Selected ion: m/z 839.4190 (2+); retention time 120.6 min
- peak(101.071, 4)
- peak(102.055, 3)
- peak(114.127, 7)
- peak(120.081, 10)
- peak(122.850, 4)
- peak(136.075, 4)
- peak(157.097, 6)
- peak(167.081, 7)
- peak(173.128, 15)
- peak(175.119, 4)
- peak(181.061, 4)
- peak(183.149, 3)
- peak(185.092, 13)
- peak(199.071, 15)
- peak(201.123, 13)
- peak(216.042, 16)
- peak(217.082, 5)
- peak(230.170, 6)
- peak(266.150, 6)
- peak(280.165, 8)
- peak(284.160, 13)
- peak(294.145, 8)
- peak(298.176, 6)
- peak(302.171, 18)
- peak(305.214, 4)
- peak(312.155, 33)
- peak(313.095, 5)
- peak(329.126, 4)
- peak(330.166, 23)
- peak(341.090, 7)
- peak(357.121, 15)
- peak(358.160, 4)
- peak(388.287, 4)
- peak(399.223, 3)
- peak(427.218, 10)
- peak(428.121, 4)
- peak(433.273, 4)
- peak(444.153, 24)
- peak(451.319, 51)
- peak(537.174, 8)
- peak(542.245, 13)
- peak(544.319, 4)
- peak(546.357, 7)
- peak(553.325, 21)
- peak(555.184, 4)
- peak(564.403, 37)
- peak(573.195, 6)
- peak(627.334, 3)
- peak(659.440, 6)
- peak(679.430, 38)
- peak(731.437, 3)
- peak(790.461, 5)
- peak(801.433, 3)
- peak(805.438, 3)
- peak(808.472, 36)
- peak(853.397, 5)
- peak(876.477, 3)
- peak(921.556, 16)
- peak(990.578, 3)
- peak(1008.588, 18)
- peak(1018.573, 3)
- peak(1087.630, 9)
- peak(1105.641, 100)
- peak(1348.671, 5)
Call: (ac)-SSLY(ph)PSLEDLK(tmtpro) [99%]
Calculated mass: 1676.8235 Da; Precursor error: -0.0 ppm; Share of listed intensity explained: 84%; Bonds covered: 9 of 10; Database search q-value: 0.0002; From protein: Syntenin-2 (SDCBP2, Q9H190); Position in protein: 2-12; Species: Homo sapiens; Residues the ladder does not order: S1-S2
What each peak is: [(451.319, "y1"), (564.403, "y2"), (679.430, "y3"), (808.472, "y4"), (921.556, "y5"), (1008.588, "y6"), (1105.641, "y7"), (553.325, "y7(2+)"), (1348.671, "y8"), (217.082, "b2"), (330.166, "b3"), (573.195, "b4"), (790.461, "y4-18"), (990.578, "y6-18"), (1087.630, "y7-18"), (544.319, "y7-18(2+)"), (199.071, "b2-18"), (312.155, "b3-18"), (555.184, "b4-18"), (102.055, "a1"), (302.171, "a3"), (157.097, "int(PS-28)"), (167.081, "int(PS-18)"), (173.128, "int(SL-28)"), (185.092, "int(PS)"), (201.123, "int(SL)"), (280.165, "int(PSL-18)"), (298.176, "int(PSL)"), (313.095, "int(Y(ph)P-28)"), (329.126, "int(LY(ph)-28)"), (341.090, "int(Y(ph)P)"), (357.121, "int(LY(ph))"), (358.160, "int(LED)"), (427.218, "int(PSLE)"), (428.121, "int(Y(ph)PS)"), (444.153, "int(SLY(ph))"), (542.245, "int(PSLED)"), (136.075, "imm Y"), (216.042, "imm Y(ph)"), (305.214, "whole tag")]

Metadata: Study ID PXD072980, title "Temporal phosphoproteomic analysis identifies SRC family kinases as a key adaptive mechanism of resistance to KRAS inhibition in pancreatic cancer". The sample derives from Homo sapiens. Recorded for this sample: strain: Panc 04.03; material: pancreatic cancer cells. The enzyme used for digestion was trypsin. For these measurements the instrument was Orbitrap Exploris 480 and fragmentation was done by HCD.